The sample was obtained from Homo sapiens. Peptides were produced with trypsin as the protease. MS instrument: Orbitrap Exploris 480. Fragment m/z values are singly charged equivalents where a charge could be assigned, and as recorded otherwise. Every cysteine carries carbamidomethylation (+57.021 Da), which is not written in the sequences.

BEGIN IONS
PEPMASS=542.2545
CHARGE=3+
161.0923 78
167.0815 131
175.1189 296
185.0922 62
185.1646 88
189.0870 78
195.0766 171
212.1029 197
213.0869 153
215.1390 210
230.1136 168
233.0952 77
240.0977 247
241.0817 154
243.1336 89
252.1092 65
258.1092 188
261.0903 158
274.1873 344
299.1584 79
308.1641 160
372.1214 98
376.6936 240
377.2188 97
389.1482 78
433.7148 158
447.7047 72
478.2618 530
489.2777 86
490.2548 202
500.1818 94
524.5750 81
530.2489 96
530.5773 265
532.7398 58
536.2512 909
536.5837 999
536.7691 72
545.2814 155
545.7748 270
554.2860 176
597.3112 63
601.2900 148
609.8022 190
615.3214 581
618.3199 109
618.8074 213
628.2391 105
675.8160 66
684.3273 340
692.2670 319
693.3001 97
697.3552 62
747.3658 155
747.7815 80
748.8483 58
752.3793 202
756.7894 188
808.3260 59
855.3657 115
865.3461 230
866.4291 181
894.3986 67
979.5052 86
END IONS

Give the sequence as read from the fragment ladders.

From precursor m/z 542.2545 and charge 3+, the neutral mass comes to 1623.742 Da.

y ions read from the C-terminal end; the starting point is water plus a proton (19.018):
y1 175.1189: +156.1011 = R
y ion 478.2618: +303.1429 = a gap consistent with M(+15.99) + R
y ion 615.3214: +137.0596 = H
y ion 752.3793: +137.0579 = H
y ion 866.4291: +114.0498 = N
y ion 979.5052: +113.0761 = L/I
Difference between MH+ and the last y ion: 645.24 = an unassigned stretch

b series, reading in from the N-terminus, initial value a proton (1.007):
b2 258.1092: +257.1019 = a gap consistent with A + W, or C(+57.02) + P, or E + Q
b3 389.1482: +131.0390 = M

Across the two ladders, b 389.1482 to the complement of y 979.5052: 257.10 = a gap consistent with A + W, or C(+57.02) + P, or E + Q

What the steps support is (257.1019 Da)M(257.10 Da)LNHH(303.1429 Da)R; they leave the rest open. Leu and Ile weigh the same, so both are written L.

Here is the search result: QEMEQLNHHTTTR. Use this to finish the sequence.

- QE: calculated 257.101, observed 257.1019
- EQ: calculated 257.101, observed 257.10
- TTT: calculated 303.143, observed 303.1429
The peptide's calculated mass is 1623.742 Da.

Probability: 0.99
Fragment matches: 536.5837 p-NH3+++ | 536.2512 p-H2O+++ | 615.3214 y_5 | 478.2618 y_4 | 684.3273 y_11++ | 175.1189 y_1 | 545.7748 y_9-NH3++ | 240.0977 b_2-H2O | 376.6936 y_6++ | 618.8074 y_10++ | 752.3793 y_6 | 490.2548 y_8++ | 609.8022 y_10-H2O++ | 258.1092 b_2 | 866.4291 y_7 | 554.2860 y_9++ | 230.1136 a_2 | 308.1641 y_5++ | 261.0903 internal-EM | 433.7148 y_7++ | 545.2814 y_9-H2O++ | 241.0817 b_2-NH3 | 855.3657 b_7-H2O | 628.2391 b_5-H2O | 372.1214 b_3-NH3 | 500.1818 b_4-H2O | 979.5052 y_8 | 299.1584 y_5-H2O++ | 389.1482 b_3 | 233.0952 internal-EM-CO | 675.8160 y_11-NH3++ | 252.1092 internal-NH | 597.3112 y_5-H2O | 748.8483 y_12++